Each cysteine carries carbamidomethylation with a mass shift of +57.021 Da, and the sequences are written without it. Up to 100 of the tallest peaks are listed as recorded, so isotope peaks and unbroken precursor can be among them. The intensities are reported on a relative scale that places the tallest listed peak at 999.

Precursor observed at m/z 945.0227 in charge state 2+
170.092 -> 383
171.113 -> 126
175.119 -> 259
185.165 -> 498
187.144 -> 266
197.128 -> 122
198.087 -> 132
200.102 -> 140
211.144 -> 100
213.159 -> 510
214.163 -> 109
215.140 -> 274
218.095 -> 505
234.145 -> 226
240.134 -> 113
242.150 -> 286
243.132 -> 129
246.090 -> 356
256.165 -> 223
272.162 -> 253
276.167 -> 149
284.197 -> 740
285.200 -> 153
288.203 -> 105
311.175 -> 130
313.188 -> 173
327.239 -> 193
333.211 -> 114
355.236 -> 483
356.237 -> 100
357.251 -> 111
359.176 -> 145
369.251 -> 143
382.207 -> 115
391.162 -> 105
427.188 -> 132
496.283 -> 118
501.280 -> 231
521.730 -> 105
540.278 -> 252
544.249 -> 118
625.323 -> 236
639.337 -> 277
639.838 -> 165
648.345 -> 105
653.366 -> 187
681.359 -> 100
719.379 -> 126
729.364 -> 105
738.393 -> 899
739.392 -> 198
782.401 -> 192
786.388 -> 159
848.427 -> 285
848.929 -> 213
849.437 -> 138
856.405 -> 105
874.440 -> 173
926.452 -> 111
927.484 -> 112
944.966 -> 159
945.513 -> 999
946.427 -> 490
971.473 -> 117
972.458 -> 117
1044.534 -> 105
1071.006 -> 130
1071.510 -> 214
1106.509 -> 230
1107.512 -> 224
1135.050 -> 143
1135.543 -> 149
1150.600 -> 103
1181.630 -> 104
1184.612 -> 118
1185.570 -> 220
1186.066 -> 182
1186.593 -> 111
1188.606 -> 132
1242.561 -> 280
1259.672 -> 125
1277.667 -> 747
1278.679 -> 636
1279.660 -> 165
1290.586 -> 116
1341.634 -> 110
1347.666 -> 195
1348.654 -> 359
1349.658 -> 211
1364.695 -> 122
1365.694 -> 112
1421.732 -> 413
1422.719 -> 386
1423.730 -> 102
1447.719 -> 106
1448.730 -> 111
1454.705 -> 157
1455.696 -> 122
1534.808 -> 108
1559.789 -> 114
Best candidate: LVAALGSPGGSQIIEYVSK, 0.99
PTMs: none
Formula: C85H141N21O27
Calculated monoisotopic mass: 1888.0306 Da
Precursor mass error: +0.1 ppm
Explained intensity: 39%
Taxon: Cupriavidus metallidurans
Measured neutral mass: 1888.031 Da
Matched peaks: 234.145 is y2; 333.211 is y3; 496.283 is y4; 625.323 is y5; 738.393 is y6; 1277.667 is y12; 639.337 is y12(2+); 1364.695 is y13; 1421.732 is y14; 1534.808 is y15; 213.159 is b2; 284.197 is b3; 355.236 is b4; 1259.672 is y12-18; 1347.666 is y13-17; 185.165 is a2; 327.239 is a4; 242.150 is internal-VAA; 256.165 is internal-AAL; 313.188 is internal-AALG; 540.278 is internal-PGGSQI; 214.163 is b2+i; 285.200 is b3+i; 356.237 is b4+i; 639.838 is y12(2+)+i; 739.392 is y6+i; 1278.679 is y12+i; 1365.694 is y13+i

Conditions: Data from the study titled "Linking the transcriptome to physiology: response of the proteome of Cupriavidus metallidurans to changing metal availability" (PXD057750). Sample: Cupriavidus metallidurans CH34. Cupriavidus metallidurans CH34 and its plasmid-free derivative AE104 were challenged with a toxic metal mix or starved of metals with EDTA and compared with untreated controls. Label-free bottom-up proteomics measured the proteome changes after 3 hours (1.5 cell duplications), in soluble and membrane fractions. The sample: medium: Tris-buffered mineral salt medium with sodium gluconate. Digested with trypsin. Recorded with HCD fragmentation (instrument: Orbitrap Exploris 480).